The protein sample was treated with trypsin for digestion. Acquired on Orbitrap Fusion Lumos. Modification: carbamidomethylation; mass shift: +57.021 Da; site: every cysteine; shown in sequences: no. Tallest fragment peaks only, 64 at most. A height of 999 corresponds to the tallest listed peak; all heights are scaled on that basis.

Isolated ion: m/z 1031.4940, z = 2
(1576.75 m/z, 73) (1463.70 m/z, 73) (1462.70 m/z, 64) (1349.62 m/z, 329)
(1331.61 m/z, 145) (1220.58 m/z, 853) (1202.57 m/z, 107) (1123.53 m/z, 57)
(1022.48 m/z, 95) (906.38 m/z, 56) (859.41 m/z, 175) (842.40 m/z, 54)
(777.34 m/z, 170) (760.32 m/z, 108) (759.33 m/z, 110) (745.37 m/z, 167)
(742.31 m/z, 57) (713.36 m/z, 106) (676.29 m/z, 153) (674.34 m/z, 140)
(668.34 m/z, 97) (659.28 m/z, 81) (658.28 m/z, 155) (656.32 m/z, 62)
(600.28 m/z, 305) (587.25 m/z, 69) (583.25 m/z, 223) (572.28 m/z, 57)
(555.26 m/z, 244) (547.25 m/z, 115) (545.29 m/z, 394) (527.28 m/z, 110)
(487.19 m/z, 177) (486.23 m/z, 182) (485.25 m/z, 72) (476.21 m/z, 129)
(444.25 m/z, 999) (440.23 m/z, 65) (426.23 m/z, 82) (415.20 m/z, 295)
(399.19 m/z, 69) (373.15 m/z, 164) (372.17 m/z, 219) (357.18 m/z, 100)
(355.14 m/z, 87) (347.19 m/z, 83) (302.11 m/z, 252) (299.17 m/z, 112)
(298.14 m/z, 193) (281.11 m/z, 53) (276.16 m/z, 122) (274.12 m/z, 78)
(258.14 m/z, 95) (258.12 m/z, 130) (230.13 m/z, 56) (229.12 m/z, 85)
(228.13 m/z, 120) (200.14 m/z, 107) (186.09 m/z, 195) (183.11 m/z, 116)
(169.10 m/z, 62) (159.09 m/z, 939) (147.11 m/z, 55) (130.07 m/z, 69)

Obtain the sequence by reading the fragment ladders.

Neutral precursor mass: 2060.973 Da, from m/z 1031.4940 at charge 2+.

y ions, from the C-terminus, starting at water plus a proton (19.018):
y1 147.11: +128.09 = K
y2 276.16: +129.05 = E
y3 347.19: +71.03 = A
y4 444.25: +97.06 = P
y5 545.29: +101.04 = T
y6 674.34: +129.05 = E
y7 745.37: +71.03 = A
y8 859.41: +114.04 = N
y9 1022.48: +163.07 = Y
y10 1123.53: +101.05 = T
y11 1220.58: +97.05 = P
y12 1349.62: +129.04 = E
y13 1462.70: +113.08 = L/I
y14 1576.75: +114.05 = N
From the last y ion to the intact peptide (MH+): 485.23 = an unread stretch

b fragments, read from the N-terminus, starting with one proton (1.007):
b2 229.12: +228.11 = a gap, perhaps D + L/I, or E + V, or M + P
b3 415.20: +186.08 = W
b4 486.23: +71.03 = A
b5 600.28: +114.05 = N
b6 713.36: +113.08 = L/I
b7 842.40: +129.04 = E

Sequence with mass gaps: <228.11>WANLEPTYNAETPAEK. L is written for L/I.

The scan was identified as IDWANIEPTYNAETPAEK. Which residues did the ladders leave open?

- ID: calculated 228.111, observed 228.11
Calculated mass 2060.969 Da; observed 2060.973 Da.

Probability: 0.99
Peak identities: 147.11: y1; 276.16: y2; 347.19: y3; 444.25: y4; 545.29: y5; 674.34: y6; 745.37: y7; 859.41: y8; 1022.48: y9; 1123.53: y10; 1220.58: y11; 1349.62: y12; 1462.70: y13; 1576.75: y14; 229.12: b2; 415.20: b3; 486.23: b4; 600.28: b5; 713.36: b6; 842.40: b7; 258.14: y2-H2O; 426.23: y4-H2O; 527.28: y5-H2O; 656.32: y6-H2O; 1202.57: y11-H2O; 1331.61: y12-H2O; 583.25: b5-NH3; 572.28: a5; 169.10: int(PA); 186.09: int(AN); 200.14: int(NI-CO); 228.13: int(NI); 230.13: int(WA-CO); 258.12: int(WA); 274.12: int(DW-CO); 298.14: int(PAE); 299.17: int(ANI); 302.11: int(DW); 357.18: int(NIE); 372.17: int(WAN); 373.15: int(DWA); 399.19: int(AETP); 476.21: int(PTYN); 485.25: int(WANI); 487.19: int(DWAN); 547.25: int(PTYNA); 676.29: int(PTYNAE); 159.09: W immonium; 1463.70: y13 isotope